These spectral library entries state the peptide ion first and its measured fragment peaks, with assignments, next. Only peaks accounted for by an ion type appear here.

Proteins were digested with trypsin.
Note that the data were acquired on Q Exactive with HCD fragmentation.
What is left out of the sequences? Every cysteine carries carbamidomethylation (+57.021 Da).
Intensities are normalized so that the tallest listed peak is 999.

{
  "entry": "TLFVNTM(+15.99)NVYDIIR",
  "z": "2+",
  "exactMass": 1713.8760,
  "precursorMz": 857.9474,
  "mass": [215.139, 187.144, 1190.616, 362.207, 120.081, 1254.615, 679.377, 219.149, 892.489, 401.287, 1289.685, 1076.572, 175.119, 1140.573, 975.526, 1353.684, 1039.524, 288.203, 516.314, 778.445, 247.144, 619.301, 1436.754, 1237.594, 618.805, 361.187, 1500.749, 461.276, 1336.661, 433.281, 216.098, 261.159, 1236.600, 136.076, 214.118, 344.196, 668.834, 742.368, 315.166, 363.133, 233.165, 875.462, 1122.561, 668.341, 1335.671, 462.234, 249.090],
  "rel_int": [999, 813, 540, 519, 461, 410, 354, 303, 266, 260, 221, 214, 198, 179, 171, 168, 158, 153, 151, 116, 115, 108, 107, 92, 77, 68, 67, 59, 53, 44, 43, 43, 42, 41, 38, 34, 26, 25, 23, 22, 22, 21, 21, 21, 19, 19, 19],
  "ion": ["b2", "a2", "y10-CH4SO", "b3", "F immonium", "y10", "y5", "internal FV-CO", "y7", "y3", "y11-CH4SO", "y9-CH4SO", "y1", "y9", "y8-CH4SO", "y11", "y8", "y2", "y4", "y6", "internal FV", "y10-NH3 2+", "y12-CH4SO", "y10-NH3", "y10-H2O 2+", "internal FVN", "y12", "b4", "y11-NH3", "a4", "internal NT", "internal LF", "y10-H2O", "Y immonium", "internal VN", "b3-H2O", "y11-NH3 2+", "y12-NH3 2+", "internal VNT", "internal NTM(+15.99)", "internal LF-CO", "y7-NH3", "y9-H2O", "y11-H2O 2+", "y11-H2O", "internal FVNT", "internal TM(+15.99)"]
}
Assignment confidence: 99%

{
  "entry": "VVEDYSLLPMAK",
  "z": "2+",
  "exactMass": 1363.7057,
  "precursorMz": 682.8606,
  "mass": [171.149, 446.242, 199.144, 218.150, 136.075, 759.442, 559.326, 300.137, 1166.575, 229.118, 201.123, 129.102, 147.112, 229.100, 1037.531, 200.139, 344.144, 672.410, 922.504, 102.055, 201.105, 130.086, 349.189, 211.144, 251.102, 479.212, 104.053, 443.211, 183.149, 279.096],
  "rel_int": [999, 913, 428, 270, 161, 139, 137, 136, 127, 115, 109, 108, 89, 88, 81, 74, 72, 66, 66, 58, 56, 53, 52, 48, 43, 41, 36, 33, 32, 32],
  "ion": ["a2", "y4", "b2", "y2", "Y immonium", "y7", "y5", "internal PMA", "y10", "internal VE", "y2-NH3", "y1-H2O", "y1", "internal PM", "y9", "y2-H2O", "internal VED", "y6", "y8", "E immonium", "internal PM-CO", "y1-NH3", "y3", "internal LP", "internal YS", "internal DYSL", "M immonium", "b4", "internal LP-CO", "internal DY"]
}
Assignment confidence: 99%

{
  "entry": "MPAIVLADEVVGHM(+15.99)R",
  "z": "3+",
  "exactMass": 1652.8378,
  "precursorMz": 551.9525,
  "mass": [516.234, 452.236, 615.303, 300.137, 282.181, 965.478, 381.249, 1029.478, 1078.563, 284.197, 894.442, 958.440, 1142.561, 714.371, 650.373, 308.155, 779.415, 512.288, 571.784, 201.105, 494.333, 621.319, 175.119, 229.100, 459.212, 316.113, 258.621, 811.438, 385.226, 322.154, 515.242, 300.155, 843.413, 413.224, 395.214, 1177.627, 539.785, 565.371, 258.156, 625.373, 483.242],
  "rel_int": [999, 924, 809, 790, 768, 513, 477, 428, 340, 331, 296, 289, 280, 271, 267, 227, 227, 225, 221, 212, 211, 209, 208, 192, 187, 183, 177, 171, 167, 166, 165, 162, 161, 153, 143, 143, 139, 125, 111, 105, 105],
  "ion": ["y4", "y4-CH4SO", "y5", "b3", "internal PAI", "y9-CH4SO", "internal PAIV", "y9", "y10-CH4SO", "internal AIV", "y8-CH4SO", "y8", "y10", "y6", "y6-CH4SO", "y5 2+", "y7-CH4SO", "b5", "y10 2+", "a2", "internal PAIVL", "y11 2+", "y1", "b2", "y3", "internal ADE", "y4 2+", "b8", "a4", "y2", "y9 2+", "internal LAD", "y7", "b4", "b4-H2O", "b12-H2O", "y10-CH4SO 2+", "internal PAIVLA", "y2-CH4SO", "b6", "y9-CH4SO 2+"]
}
Assignment confidence: 99%